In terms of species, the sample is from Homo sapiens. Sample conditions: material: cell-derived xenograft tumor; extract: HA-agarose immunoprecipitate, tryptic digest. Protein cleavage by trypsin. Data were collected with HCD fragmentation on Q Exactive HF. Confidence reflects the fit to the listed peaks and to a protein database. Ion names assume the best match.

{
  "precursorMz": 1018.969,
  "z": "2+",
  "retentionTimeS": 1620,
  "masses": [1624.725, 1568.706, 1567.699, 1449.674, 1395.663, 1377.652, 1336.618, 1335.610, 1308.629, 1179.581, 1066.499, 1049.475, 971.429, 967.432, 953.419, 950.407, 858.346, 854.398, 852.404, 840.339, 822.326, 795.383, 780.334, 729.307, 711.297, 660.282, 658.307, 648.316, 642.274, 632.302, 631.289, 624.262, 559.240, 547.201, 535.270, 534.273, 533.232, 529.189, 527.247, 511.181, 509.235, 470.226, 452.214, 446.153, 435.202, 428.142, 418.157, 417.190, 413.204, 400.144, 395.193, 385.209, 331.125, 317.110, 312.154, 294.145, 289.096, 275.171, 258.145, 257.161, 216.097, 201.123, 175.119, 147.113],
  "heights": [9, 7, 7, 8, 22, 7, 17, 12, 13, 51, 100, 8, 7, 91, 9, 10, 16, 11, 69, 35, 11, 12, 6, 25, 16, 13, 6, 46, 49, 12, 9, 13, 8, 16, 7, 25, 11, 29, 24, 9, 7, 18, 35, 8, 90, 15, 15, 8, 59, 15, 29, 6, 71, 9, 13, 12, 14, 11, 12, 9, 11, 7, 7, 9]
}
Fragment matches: {"y1 +K": 147.113, "y2 +Q": 275.171, "y3 +C[Carbamidomethyl]": 435.202, "y4 +V": 534.273, "y5 +N": 648.316, "y6 +F": 795.383, "y7 +G": 852.404, "y8 +D": 967.432, "y9 +V": 1066.499, "y10 +I": 1179.581, "y11 +E": 1308.629, "y12 +S": 1395.663, "y14 +GD": 1567.699, "y15 +G": 1624.725, "b3 +[Gln->pyro-Glu]-QTV": 312.154, "b4 +T": 413.204, "b5 +G": 470.226, "b6 +G": 527.247, "b7 +D": 642.274, "b8 +S": 729.307, "b9 +E": 858.346, "b10 +I": 971.429, "y2-H2O": 257.161, "y2-NH3": 258.145, "y3-H2O": 417.190, "y5-NH3": 631.289, "y8-NH3": 950.407, "y9-NH3": 1049.475, "y12-H2O": 1377.652, "b3-H2O": 294.145, "b4-H2O": 395.193, "b5-H2O": 452.214, "b6-H2O": 509.235, "b7-H2O": 624.262, "b8-H2O": 711.297, "b9-H2O": 840.339, "b10-H2O": 953.419, "a4": 385.209, "int. TV": 201.123, "int. TGG": 216.097, "int. C[Carbamidomethyl]Q": 289.096, "int. GGDS": 317.110, "int. TGGD": 331.125, "y14 iso1": 1568.706}
Ranked matches:
1) [Gln->pyro-Glu]-QTVTGGDSEIVDGFNVC[Carbamidomethyl]QK, probability 0.99
Elemental formula: C85H133N23O33S
Intensity explained: 82%
Bond coverage: 16 of 18
Species: Homo sapiens